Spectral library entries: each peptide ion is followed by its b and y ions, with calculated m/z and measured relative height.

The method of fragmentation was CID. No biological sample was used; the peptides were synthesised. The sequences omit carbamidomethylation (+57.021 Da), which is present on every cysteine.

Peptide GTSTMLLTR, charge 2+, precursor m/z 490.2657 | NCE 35
-----
159.076 = 9 (b2)
175.119 = 12 (y1)
246.108 = 1 (b3)
251.671 = 1 (y4 2+)
276.167 = 59 (y2)
317.191 = 1 (y5 2+)
347.156 = 7 (b4)
367.715 = 1 (y6 2+)
389.251 = 66 (y3)
411.231 = 30 (y7 2+)
461.755 = 6 (y8 2+)
478.197 = 32 (b5)
502.335 = 100 (y4)
591.281 = 32 (b6)
633.375 = 46 (y5)
704.365 = 45 (b7)
734.423 = 23 (y6)
805.412 = 14 (b8)
821.455 = 60 (y7)
922.503 = 1 (y8)
-----

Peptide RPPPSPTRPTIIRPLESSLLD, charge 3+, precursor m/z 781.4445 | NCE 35
-----
247.129 = 10 (y2)
254.161 = 8 (b2)
268.153 = 1 (b5 2+)
351.214 = 2 (b3)
360.213 = 1 (y3)
445.254 = 100 (b8 2+)
447.245 = 1 (y4)
493.780 = 1 (b9 2+)
515.282 = 1 (y9 2+)
534.277 = 1 (y5)
535.299 = 22 (b5)
544.304 = 8 (b10 2+)
600.846 = 5 (b11 2+)
628.366 = 5 (y11 2+)
657.388 = 24 (b12 2+)
678.890 = 5 (y12 2+)
727.417 = 74 (y13 2+)
733.399 = 25 (b7)
805.467 = 9 (y14 2+)
855.991 = 5 (y15 2+)
873.456 = 39 (y8)
889.500 = 4 (b8)
905.028 = 16 (b16 2+)
948.544 = 13 (b17 2+)
992.060 = 3 (b18 2+)
1029.557 = 9 (y9)
1048.602 = 23 (b19 2+)
1087.601 = 1 (b10)
1105.144 = 1 (b20 2+)
1142.642 = 100 (y10)
1200.685 = 1 (b11)
1255.726 = 7 (y11)
1313.769 = 5 (b12)
1356.773 = 3 (y12)
1453.826 = 89 (y13)
1609.927 = 1 (y14)
1808.028 = 1 (y16)
1809.049 = 1 (b16)
1992.112 = 1 (y18)
-----

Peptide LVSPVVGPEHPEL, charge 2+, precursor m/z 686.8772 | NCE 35
-----
213.160 = 3 (b2)
261.145 = 1 (y2)
300.192 = 9 (b3)
358.197 = 4 (y3)
361.179 = 1 (y6 2+)
397.245 = 1 (b4)
439.224 = 1 (y8 2+)
488.759 = 1 (y9 2+)
495.256 = 1 (y4)
496.313 = 10 (b5)
508.282 = 1 (b10 2+)
537.285 = 58 (y10 2+)
556.809 = 1 (b11 2+)
580.801 = 100 (y11 2+)
595.381 = 28 (b6)
621.330 = 4 (b12 2+)
624.299 = 1 (y5)
630.335 = 1 (y12 2+)
652.403 = 9 (b7)
721.352 = 17 (y6)
749.456 = 1 (b8)
778.373 = 60 (y7)
877.441 = 23 (y8)
878.498 = 6 (b9)
976.510 = 3 (y9)
1015.557 = 5 (b10)
1073.563 = 37 (y10)
1112.610 = 1 (b11)
1160.595 = 29 (y11)
1241.652 = 1 (b12)
1259.663 = 1 (y12)
-----

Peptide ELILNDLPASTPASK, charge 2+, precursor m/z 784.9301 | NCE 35
-----
234.145 = 1 (y2)
243.134 = 3 (b2)
305.182 = 1 (y3)
331.179 = 1 (y7 2+)
356.218 = 6 (b3)
379.706 = 1 (y8 2+)
402.235 = 19 (y4)
436.248 = 1 (y9 2+)
469.302 = 3 (b4)
493.761 = 1 (y10 2+)
503.282 = 8 (y5)
550.783 = 1 (y11 2+)
583.345 = 2 (b5)
590.314 = 6 (y6)
607.325 = 3 (y12 2+)
661.352 = 2 (y7)
663.867 = 9 (y13 2+)
698.372 = 10 (b6)
720.409 = 1 (y14 2+)
758.404 = 100 (y8)
811.456 = 14 (b7)
871.488 = 17 (y9)
908.509 = 1 (b8)
979.546 = 3 (b9)
986.515 = 19 (y10)
1066.578 = 4 (b10)
1100.558 = 29 (y11)
1167.626 = 10 (b11)
1213.642 = 21 (y12)
1264.678 = 1 (b12)
1326.726 = 2 (y13)
1335.715 = 1 (b13)
1422.747 = 1 (b14)
1439.810 = 1 (y14)
-----

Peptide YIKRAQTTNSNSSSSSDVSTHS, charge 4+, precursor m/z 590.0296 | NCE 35
-----
187.788 = 1 (b4 3+)
203.128 = 1 (b3 2+)
211.467 = 1 (b5 3+)
216.098 = 1 (y4 2+)
243.109 = 1 (y2)
254.154 = 1 (b6 3+)
265.632 = 2 (y5 2+)
277.155 = 1 (b2)
281.179 = 1 (b4 2+)
287.836 = 1 (b7 3+)
321.519 = 1 (b8 3+)
323.146 = 1 (y6 2+)
344.156 = 5 (y3)
359.533 = 1 (b9 3+)
366.662 = 4 (y7 2+)
380.727 = 1 (b6 2+)
388.544 = 1 (b10 3+)
405.250 = 1 (b3)
410.178 = 7 (y8 2+)
426.558 = 2 (b11 3+)
431.188 = 28 (y4)
431.251 = 28 (b7 2+)
453.694 = 5 (y9 2+)
455.569 = 9 (b12 3+)
481.775 = 1 (b8 2+)
484.579 = 8 (b13 3+)
497.210 = 4 (y10 2+)
513.590 = 8 (b14 3+)
530.257 = 21 (y5)
538.796 = 3 (b9 2+)
540.726 = 2 (y11 2+)
542.601 = 11 (b15 3+)
561.351 = 3 (b4)
609.954 = 25 (b17 3+)
632.388 = 2 (b5)
639.333 = 7 (b11 2+)
641.263 = 1 (y13 2+)
642.977 = 51 (b18 3+)
645.284 = 19 (y6)
651.623 = 1 (y19 3+)
671.987 = 13 (b19 3+)
682.849 = 18 (b12 2+)
694.321 = 1 (y20 3+)
698.285 = 2 (y14 2+)
705.670 = 2 (b20 3+)
726.365 = 26 (b13 2+)
732.016 = 20 (y21 3+)
732.316 = 20 (y7)
748.808 = 3 (y15 2+)
751.356 = 100 (b21 3+)
769.882 = 22 (b14 2+)
799.332 = 1 (y16 2+)
813.398 = 11 (b15 2+)
819.348 = 15 (y8)
856.914 = 4 (b16 2+)
861.494 = 1 (b7)
863.362 = 1 (y17 2+)
906.380 = 13 (y9)
914.427 = 16 (b17 2+)
962.542 = 1 (b8)
963.961 = 1 (b18 2+)
993.412 = 2 (y10)
1007.477 = 1 (b19 2+)
1076.585 = 1 (b9)
1080.444 = 1 (y11)
-----

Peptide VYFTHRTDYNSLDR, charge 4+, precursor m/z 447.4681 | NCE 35
-----
175.119 = 9 (y1)
202.119 = 4 (y3 2+)
245.635 = 5 (y4 2+)
263.139 = 20 (b2)
268.810 = 1 (b6 3+)
290.146 = 100 (y2)
302.492 = 2 (b7 3+)
302.656 = 2 (y5 2+)
340.835 = 4 (b8 3+)
384.188 = 2 (y6 2+)
395.189 = 3 (b9 3+)
402.711 = 1 (b6 2+)
403.230 = 39 (y3)
410.207 = 1 (b3)
426.206 = 2 (y10 3+)
433.204 = 48 (b10 3+)
441.701 = 4 (y7 2+)
453.235 = 10 (b7 2+)
459.888 = 1 (y11 3+)
462.214 = 37 (b11 3+)
490.262 = 21 (y4)
492.225 = 2 (y8 2+)
499.909 = 10 (b12 3+)
508.911 = 19 (y12 3+)
510.749 = 8 (b8 2+)
511.255 = 8 (b4)
538.251 = 1 (b13 3+)
563.266 = 14 (y13 3+)
570.276 = 1 (y9 2+)
592.280 = 28 (b9 2+)
604.305 = 1 (y5)
638.805 = 1 (y10 2+)
648.314 = 1 (b5)
649.302 = 73 (b10 2+)
692.818 = 68 (b11 2+)
749.360 = 1 (b12 2+)
762.863 = 1 (y12 2+)
767.368 = 1 (y6)
806.873 = 1 (b13 2+)
1020.490 = 1 (b8)
-----

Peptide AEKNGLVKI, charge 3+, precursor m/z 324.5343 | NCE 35
-----
132.102 = 3 (y1)
165.095 = 1 (b3 2+)
180.136 = 6 (y3 2+)
201.087 = 15 (b2)
222.116 = 1 (b4 2+)
236.678 = 10 (y4 2+)
250.627 = 3 (b5 2+)
260.197 = 10 (y2)
265.189 = 2 (y5 2+)
307.169 = 38 (b6 2+)
329.182 = 1 (b3)
356.703 = 1 (b7 2+)
359.265 = 100 (y3)
386.258 = 87 (y7 2+)
420.751 = 14 (b8 2+)
443.225 = 9 (b4)
450.779 = 58 (y8 2+)
472.349 = 3 (y4)
500.246 = 2 (b5)
529.371 = 1 (y5)
613.330 = 1 (b6)
643.414 = 1 (y6)
712.399 = 1 (b7)
-----

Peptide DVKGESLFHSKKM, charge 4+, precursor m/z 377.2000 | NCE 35
-----
136.088 = 1 (y3 3+)
150.058 = 2 (y1)
165.098 = 1 (y4 3+)
172.102 = 1 (b3 2+)
200.613 = 1 (b4 2+)
215.103 = 6 (b2)
259.807 = 1 (y6 3+)
265.134 = 3 (b5 2+)
278.153 = 1 (y2)
297.502 = 3 (y7 3+)
308.650 = 2 (b6 2+)
315.673 = 2 (y5 2+)
326.513 = 9 (y8 3+)
338.507 = 2 (b9 3+)
343.198 = 1 (b3)
365.193 = 3 (b7 2+)
369.527 = 1 (y9 3+)
388.534 = 2 (y10 3+)
389.207 = 21 (y6 2+)
400.219 = 1 (b4)
406.248 = 1 (y3)
431.232 = 100 (y11 3+)
445.749 = 14 (y7 2+)
452.914 = 8 (b12 3+)
464.255 = 8 (y12 3+)
489.265 = 22 (y8 2+)
493.280 = 1 (y4)
507.256 = 1 (b9 2+)
529.262 = 3 (b5)
553.787 = 1 (y9 2+)
582.298 = 6 (y10 2+)
614.820 = 1 (b11 2+)
616.294 = 2 (b6)
630.339 = 1 (y5)
646.345 = 1 (y11 2+)
678.867 = 1 (b12 2+)
729.378 = 1 (b7)
777.408 = 1 (y6)
876.446 = 1 (b8)
890.492 = 1 (y7)
-----

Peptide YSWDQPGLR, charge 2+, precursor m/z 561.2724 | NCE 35
-----
175.119 = 4 (y1)
221.642 = 1 (y4 2+)
251.103 = 18 (b2)
288.203 = 2 (y2)
343.185 = 1 (y6 2+)
345.224 = 4 (y3)
436.225 = 38 (y7 2+)
437.182 = 13 (b3)
442.277 = 100 (y4)
479.741 = 7 (y8 2+)
552.209 = 73 (b4)
570.336 = 30 (y5)
680.267 = 27 (b5)
685.363 = 48 (y6)
777.320 = 1 (b6)
834.342 = 1 (b7)
871.442 = 54 (y7)
947.426 = 4 (b8)
958.474 = 10 (y8)
-----